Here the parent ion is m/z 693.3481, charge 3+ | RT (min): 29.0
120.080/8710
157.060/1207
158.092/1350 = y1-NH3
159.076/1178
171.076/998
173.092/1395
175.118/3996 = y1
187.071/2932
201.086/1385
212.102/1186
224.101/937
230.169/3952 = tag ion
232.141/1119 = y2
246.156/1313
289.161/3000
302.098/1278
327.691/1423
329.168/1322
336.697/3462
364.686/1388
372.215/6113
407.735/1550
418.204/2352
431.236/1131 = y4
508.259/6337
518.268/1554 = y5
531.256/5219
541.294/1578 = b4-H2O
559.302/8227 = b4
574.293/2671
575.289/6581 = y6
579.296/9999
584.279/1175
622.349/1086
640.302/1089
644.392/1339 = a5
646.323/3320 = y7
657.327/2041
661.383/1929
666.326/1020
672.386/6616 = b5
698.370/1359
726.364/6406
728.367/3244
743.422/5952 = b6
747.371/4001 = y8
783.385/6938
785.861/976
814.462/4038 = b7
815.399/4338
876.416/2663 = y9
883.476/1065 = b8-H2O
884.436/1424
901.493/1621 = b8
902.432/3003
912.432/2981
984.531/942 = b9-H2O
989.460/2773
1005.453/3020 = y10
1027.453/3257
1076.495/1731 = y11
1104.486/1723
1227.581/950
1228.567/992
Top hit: [+229.1629]-AGNSLAASTAEETAGSAQGR
Confidence: 0.99
Modified residues: a TMT 6/10/11-plex tag on the N-terminus; Formula: C80[13C]4H141N26[15N]O34; Calculated monoisotopic mass: 2077.0239 Da; Precursor error: -0.7 ppm; Explained intensity: 36%; Bonds covered: 15 of 19

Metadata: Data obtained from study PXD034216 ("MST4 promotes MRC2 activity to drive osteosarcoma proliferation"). Taxon: Homo sapiens. Sample conditions: strain: SaOS-2; material: osteosarcoma cells; tmt mix: MST4 overexpression and empty vector control, three replicates each. The proteins had been digested by trypsin. Which instrument and fragmentation? Orbitrap Fusion and HCD.